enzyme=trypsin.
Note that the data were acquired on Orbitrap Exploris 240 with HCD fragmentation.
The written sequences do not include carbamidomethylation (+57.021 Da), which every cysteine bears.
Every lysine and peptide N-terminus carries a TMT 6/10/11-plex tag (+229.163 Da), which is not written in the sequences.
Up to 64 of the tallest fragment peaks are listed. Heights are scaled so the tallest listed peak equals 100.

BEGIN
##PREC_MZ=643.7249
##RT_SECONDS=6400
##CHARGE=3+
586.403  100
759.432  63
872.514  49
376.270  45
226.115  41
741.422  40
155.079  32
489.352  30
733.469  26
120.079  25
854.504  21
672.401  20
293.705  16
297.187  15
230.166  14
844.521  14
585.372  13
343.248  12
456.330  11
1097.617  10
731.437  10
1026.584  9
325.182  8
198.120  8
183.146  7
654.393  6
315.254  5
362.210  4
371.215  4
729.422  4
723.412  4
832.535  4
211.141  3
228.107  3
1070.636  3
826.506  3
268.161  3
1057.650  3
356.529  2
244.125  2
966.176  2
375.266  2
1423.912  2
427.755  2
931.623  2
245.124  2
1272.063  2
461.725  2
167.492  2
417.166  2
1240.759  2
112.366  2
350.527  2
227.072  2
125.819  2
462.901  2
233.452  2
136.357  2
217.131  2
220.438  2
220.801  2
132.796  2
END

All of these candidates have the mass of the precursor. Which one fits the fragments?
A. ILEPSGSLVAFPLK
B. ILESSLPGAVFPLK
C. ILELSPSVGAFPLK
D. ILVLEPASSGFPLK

B, which is ILESSLPGAVFPLK. Matched b and y ions stand at 9 for A, 14 for B, 8 for C and 7 for D.

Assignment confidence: high
Peak annotations: y1 376.270; y2 489.352; y3 586.403; y3^2+ 293.705; y4 733.469; y5 832.535; y8 1057.650; b1 343.248; b2 456.330; b3 585.372; b4 672.401; b5 759.432; b6 872.514; b8 1026.584; b9 1097.617; b4-H2O 654.393; b5-H2O 741.422; b6-H2O 854.504; a1 315.254; a5 731.437; a6 844.521; internal PG 155.079; internal LP-CO 183.146; internal LP 211.141; internal FP-CO 217.131; internal PGA 226.115; internal FP 245.124; internal LPG 268.161; internal PGAV 325.182; immonium F 120.079; cleaved tag 230.166